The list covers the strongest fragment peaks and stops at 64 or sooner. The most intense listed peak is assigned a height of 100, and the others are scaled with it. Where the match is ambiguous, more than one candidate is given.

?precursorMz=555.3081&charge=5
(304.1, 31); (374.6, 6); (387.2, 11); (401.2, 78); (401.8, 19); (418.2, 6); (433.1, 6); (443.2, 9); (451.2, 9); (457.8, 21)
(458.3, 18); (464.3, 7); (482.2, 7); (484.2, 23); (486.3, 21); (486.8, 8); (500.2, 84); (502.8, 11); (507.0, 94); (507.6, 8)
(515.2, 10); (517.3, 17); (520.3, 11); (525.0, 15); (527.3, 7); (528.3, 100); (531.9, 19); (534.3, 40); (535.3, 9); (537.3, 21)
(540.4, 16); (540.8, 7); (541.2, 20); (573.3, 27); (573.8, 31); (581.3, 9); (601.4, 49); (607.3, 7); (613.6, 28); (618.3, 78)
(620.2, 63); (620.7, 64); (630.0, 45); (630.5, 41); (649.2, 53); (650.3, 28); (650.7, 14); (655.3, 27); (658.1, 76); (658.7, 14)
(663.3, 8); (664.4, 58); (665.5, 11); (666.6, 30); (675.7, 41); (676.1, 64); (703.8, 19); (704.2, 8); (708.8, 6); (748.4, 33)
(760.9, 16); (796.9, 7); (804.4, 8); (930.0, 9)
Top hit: [+304.2071]-IVFHLGPLAPRPDLGHVDTEER, 99%
Formula: C119[13C]7H199N33[15N]2O35 | Explained intensity: 44% | Protein's organism: Streptomyces formicae | Residues the ladder does not order: P7-L8, P10-D13, L14-G15, E21-R22
Ions assigned: 304.1 = y2, 433.1 = y3, 534.3 = y4, 649.2 = y5, 748.4 = y6, 374.6 = y6^2, 443.2 = y7^2, 528.3 = y9^2, 760.9 = y13^2, 507.6 = y13^3, 796.9 = y14^2, 601.4 = y16^3, 930.0 = y17^2, 620.7 = y17^3, 658.1 = y18^3, 418.2 = b1, 517.3 = b2, 664.4 = b3, 401.2 = b4^2, 457.8 = b5^2, 486.3 = b6^2, 708.8 = b17^3, 535.3 = y4 iso1, 650.3 = y5 iso1, 665.5 = b3 iso1

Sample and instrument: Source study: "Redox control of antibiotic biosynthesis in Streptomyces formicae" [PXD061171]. Source organism: Streptomyces formicae. The sample: material: whole-cell biomass; medium: SFM agar; time: 5 days growth. The proteins underwent trypsin digestion. Data were collected with CID fragmentation on Orbitrap Eclipse. Expect fragment mass errors of up to 0.5 m/z.